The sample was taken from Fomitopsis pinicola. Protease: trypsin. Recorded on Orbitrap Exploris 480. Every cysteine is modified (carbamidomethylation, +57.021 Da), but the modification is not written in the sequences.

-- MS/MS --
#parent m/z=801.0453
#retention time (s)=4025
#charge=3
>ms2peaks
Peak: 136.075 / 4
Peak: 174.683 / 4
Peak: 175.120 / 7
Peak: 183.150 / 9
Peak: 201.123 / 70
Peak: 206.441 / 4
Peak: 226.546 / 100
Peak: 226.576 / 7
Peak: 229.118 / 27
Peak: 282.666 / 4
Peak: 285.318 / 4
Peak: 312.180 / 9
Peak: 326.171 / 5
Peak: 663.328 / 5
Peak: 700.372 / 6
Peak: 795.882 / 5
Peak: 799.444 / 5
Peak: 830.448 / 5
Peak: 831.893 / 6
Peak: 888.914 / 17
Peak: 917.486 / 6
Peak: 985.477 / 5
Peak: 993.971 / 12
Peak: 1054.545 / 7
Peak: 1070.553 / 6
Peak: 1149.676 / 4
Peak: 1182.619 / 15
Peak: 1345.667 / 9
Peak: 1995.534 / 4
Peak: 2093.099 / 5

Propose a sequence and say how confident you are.
DIADPIDANMYGAHSIYLEHR
P(correct): 99%

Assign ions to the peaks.
175.120 [y1], 312.180 [y2], 830.448 [y6], 917.486 [y7], 1054.545 [y8], 1182.619 [y10], 1345.667 [y11], 795.882 [y13(2+)], 888.914 [y15(2+)], 993.971 [y17(2+)], 229.118 [b2], 985.477 [y17-NH3(2+)], 201.123 [a2], 326.171 [DPI internal], 136.075 [imm Y]

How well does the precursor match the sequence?
The calculated m/z comes out at 801.0462, for an error of -1.2 ppm.

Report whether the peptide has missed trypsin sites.
None.